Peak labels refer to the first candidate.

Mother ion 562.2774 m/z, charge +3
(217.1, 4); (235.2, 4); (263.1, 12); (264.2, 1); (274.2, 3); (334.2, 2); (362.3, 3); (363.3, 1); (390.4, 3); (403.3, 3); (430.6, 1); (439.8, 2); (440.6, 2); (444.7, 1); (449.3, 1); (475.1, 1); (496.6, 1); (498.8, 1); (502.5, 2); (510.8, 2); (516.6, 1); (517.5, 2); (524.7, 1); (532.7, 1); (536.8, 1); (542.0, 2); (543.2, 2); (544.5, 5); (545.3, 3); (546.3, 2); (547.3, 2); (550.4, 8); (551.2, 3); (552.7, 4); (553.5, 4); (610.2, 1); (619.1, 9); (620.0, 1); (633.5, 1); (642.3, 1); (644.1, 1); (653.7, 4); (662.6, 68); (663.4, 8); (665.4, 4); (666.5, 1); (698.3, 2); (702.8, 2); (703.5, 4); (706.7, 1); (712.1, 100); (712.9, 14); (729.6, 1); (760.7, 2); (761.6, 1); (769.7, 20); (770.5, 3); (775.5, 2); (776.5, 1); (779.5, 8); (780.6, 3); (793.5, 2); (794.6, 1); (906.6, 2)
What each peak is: 274.2: y_2 | 403.3: y_3 | 550.4: y_4 | 665.4: y_5 | 779.5: y_6 | 390.4: y_6^2 | 619.1: y_10^2 | 662.6: y_11^2 | 712.1: y_12^2 | 769.7: y_13^2 | 263.1: b_2 | 362.3: b_3 | 793.5: b_7 | 906.6: b_8 | 235.2: a_2 | 666.5: y_5+i | 780.6: y_6+i | 794.6: b_7+i
Proposed peptides:
#1 FDVSDKTINDFEVR 99%
PTMs: none
Molecular formula: C74H113N19O26
Monoisotopic mass: 1683.8104 Da
Intensity explained: 70%
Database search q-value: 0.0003
Observed mass: 1683.810 Da

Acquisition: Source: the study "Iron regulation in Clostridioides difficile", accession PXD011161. The sample derives from Clostridioides difficile 050-P50-2011. The sample: material: cells (cytoplasmic proteome); genotype: wild type; treatment: low iron; dose: 0.2 µM iron; time: exponential growth phase; medium: Clostridium difficile minimal medium (CDMM). The proteins had been digested by trypsin. Instrument and fragmentation method: LTQ Orbitrap Elite, CID. MS2 resolution: low (0.5 m/z tolerance).